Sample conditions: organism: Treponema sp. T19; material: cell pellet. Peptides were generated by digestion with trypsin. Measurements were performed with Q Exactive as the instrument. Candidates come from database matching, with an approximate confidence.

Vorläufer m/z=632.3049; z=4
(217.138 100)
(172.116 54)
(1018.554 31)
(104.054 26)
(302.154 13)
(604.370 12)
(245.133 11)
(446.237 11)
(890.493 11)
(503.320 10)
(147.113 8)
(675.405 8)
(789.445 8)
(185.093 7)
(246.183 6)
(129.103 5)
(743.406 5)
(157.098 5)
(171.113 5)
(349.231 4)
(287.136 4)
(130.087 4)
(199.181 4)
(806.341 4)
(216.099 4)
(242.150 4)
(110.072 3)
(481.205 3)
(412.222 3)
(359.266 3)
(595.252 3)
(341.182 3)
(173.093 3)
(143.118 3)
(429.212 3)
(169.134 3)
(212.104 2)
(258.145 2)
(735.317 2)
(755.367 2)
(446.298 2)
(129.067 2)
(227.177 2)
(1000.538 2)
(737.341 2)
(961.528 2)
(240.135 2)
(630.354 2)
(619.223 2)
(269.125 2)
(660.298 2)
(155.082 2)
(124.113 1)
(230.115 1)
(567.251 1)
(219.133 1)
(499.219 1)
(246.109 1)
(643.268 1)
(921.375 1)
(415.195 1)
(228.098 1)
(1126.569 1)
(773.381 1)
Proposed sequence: unassigned